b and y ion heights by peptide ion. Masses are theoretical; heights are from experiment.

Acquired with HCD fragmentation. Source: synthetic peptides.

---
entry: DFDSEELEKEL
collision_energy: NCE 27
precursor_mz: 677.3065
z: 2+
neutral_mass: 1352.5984
ions:
  132.102: 48  # y1
  261.145: 13  # y2
  263.103: 96  # b2
  378.130: 76  # b3
  389.239: 93  # y3
  465.162: 21  # b4
  518.282: 44  # y4
  547.238: 5  # b9++
  594.204: 14  # b5
  611.759: 11  # b10++
  619.793: 4  # y10++
  631.366: 38  # y5
  723.247: 31  # b6
  760.409: 47  # y6
  836.331: 26  # b7
  889.451: 34  # y7
  965.373: 35  # b8
  976.483: 55  # y8
  1091.510: 100  # y9
  1093.468: 6  # b9
  1222.511: 42  # b10

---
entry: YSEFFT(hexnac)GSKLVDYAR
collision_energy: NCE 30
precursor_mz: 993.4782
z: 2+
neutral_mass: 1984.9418
ions:
  175.119: 15  # y1
  246.156: 4  # y2
  251.103: 14  # b2
  380.145: 40  # b3
  409.219: 99  # y3
  524.246: 30  # y4
  527.214: 18  # b4
  623.315: 24  # y5
  736.399: 36  # y6
  864.494: 27  # y7
  951.526: 22  # y8
  1008.547: 100  # y9
  1312.674: 5  # y10
  1459.743: 5  # y11

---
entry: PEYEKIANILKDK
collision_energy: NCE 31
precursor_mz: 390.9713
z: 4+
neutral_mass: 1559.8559
ions:
  147.113: 37  # y1
  195.621: 2  # y3++
  227.103: 93  # b2
  252.163: 10  # y4++
  262.140: 100  # y2
  305.527: 3  # y8+++
  308.705: 7  # y5++
  348.225: 1  # y9+++
  365.727: 13  # y6++
  380.697: 10  # b6++
  390.166: 45  # b3
  390.235: 98  # y3
  401.245: 43  # y7++
  416.216: 12  # b7++
  445.594: 8  # y11+++
  457.787: 19  # y8++
  472.257: 6  # b12+++
  473.237: 21  # b8++
  488.608: 2  # y12+++
  503.319: 92  # y4
  519.209: 41  # b4
  521.835: 10  # y9++
  529.779: 7  # b9++
  586.356: 5  # y10++
  616.403: 25  # y5
  647.304: 15  # b5
  667.888: 3  # y11++
  730.446: 22  # y6
  760.388: 4  # b6
  801.483: 25  # y7
  831.425: 7  # b7
  914.567: 5  # y8
  945.468: 12  # b8

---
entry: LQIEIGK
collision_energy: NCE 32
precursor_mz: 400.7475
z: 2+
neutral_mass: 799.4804
ions:
  147.113: 19  # y1
  204.134: 100  # y2
  242.150: 57  # b2
  317.218: 97  # y3
  355.234: 3  # b3
  446.261: 32  # y4
  484.277: 3  # b4
  559.345: 59  # y5
  687.404: 13  # y6

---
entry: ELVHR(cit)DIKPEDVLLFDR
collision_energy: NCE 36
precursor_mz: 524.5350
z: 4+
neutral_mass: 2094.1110
ions:
  175.119: 50  # y1
  243.134: 9  # b2
  275.653: 2  # y4++
  290.146: 16  # y2
  437.214: 87  # y3
  479.261: 3  # b4
  550.298: 100  # y4
  552.290: 6  # y9++
  663.382: 22  # y5
  667.341: 10  # b11++
  716.875: 2  # b12++
  751.373: 8  # b6
  864.457: 9  # b7

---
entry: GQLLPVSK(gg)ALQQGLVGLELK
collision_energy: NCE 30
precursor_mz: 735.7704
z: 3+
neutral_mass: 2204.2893
ions:
  147.113: 3  # y1
  186.087: 57  # b2
  260.197: 6  # y2
  299.171: 76  # b3
  389.239: 5  # y3
  412.255: 12  # b4
  502.324: 2  # y4
  559.345: 17  # y5
  658.413: 9  # y6
  755.951: 2  # y13++
  771.497: 3  # y7
  799.467: 12  # y14++
  828.519: 17  # y8
  849.001: 2  # y15++
  897.528: 100  # y16++
  954.070: 18  # y17++
  956.578: 10  # y9
  1010.612: 5  # y18++
  1084.636: 8  # y10
  1197.720: 6  # y11
  1268.757: 7  # y12
  1597.927: 1  # y14

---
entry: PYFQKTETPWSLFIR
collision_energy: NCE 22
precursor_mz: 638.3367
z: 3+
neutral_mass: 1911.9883
ions:
  261.123: 33  # b2
  459.763: 100  # y7++
  498.245: 33  # b8++
  635.388: 50  # y5
  639.811: 17  # b10++
  821.467: 17  # y6
  826.943: 83  # y13++
  908.475: 33  # y14++
  918.520: 33  # y7
  995.483: 33  # b8

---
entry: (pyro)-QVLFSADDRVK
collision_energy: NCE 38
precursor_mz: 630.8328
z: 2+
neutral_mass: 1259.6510
ions:
  147.113: 5  # y1
  211.108: 3  # b2
  246.181: 2  # y2
  316.672: 1  # y5++
  324.192: 25  # b3
  352.190: 4  # y6++
  395.706: 12  # y7++
  402.282: 27  # y3
  469.241: 8  # y8++
  471.260: 2  # b4
  517.309: 54  # y4
  525.783: 2  # y9++
  558.292: 2  # b5
  632.336: 22  # y5
  703.373: 38  # y6
  790.405: 100  # y7
  937.474: 37  # y8
  1015.484: 3  # b9
  1050.558: 3  # y9

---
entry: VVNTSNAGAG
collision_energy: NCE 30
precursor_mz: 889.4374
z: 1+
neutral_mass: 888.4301
ions:
  199.144: 38  # b2
  275.135: 22  # y4
  313.187: 75  # b3
  389.178: 35  # y5
  414.235: 57  # b4
  476.210: 19  # y6
  501.267: 15  # b5
  615.310: 26  # b6
  686.347: 100  # b7
  691.301: 16  # y8
  743.368: 14  # b8
  814.405: 21  # b9